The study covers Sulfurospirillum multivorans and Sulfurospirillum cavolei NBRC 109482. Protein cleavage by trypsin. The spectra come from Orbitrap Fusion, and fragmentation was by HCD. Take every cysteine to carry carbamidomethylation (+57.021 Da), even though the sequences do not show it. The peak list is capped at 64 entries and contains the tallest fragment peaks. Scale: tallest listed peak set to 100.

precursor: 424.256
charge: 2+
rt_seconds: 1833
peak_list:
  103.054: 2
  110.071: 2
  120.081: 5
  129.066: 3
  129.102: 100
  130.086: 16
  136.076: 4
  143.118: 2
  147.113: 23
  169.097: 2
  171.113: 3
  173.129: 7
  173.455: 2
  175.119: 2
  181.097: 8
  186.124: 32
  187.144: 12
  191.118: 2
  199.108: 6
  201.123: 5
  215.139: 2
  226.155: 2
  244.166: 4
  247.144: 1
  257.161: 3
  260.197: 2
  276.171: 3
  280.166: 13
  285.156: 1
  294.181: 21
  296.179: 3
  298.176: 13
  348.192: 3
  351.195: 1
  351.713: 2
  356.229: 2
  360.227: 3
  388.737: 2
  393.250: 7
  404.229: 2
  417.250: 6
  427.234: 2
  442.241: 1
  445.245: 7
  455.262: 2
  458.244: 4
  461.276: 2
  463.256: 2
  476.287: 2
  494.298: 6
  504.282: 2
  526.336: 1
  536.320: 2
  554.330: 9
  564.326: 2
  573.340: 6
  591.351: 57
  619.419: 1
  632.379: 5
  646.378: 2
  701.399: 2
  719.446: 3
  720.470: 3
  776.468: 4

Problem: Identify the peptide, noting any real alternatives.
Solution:
- AGKPTVFK [0.99]

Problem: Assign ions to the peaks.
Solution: 129.102 y_1-H2O; 591.351 y_5; 147.113 y_1; 294.181 y_2; 130.086 y_1-NH3; 298.176 PTV internal; 280.166 PTV-H2O internal; 554.330 b_6; 393.250 y_3; 445.245 PTVF internal; 494.298 y_4; 573.340 y_5-H2O; 120.081 Imm-F; 776.468 y_7; 276.171 y_2-H2O; 360.227 y_6(2+); 257.161 b_3; 296.179 y_5(2+); 719.446 y_6; 129.066 b_2; 348.192 TVF internal; 388.737 y_7(2+); 455.262 b_5; 169.097 b_4-NH3(2+); 351.713 y_6-NH3(2+); 701.399 b_7; 476.287 y_4-H2O; 536.320 b_6-H2O; 526.336 a_6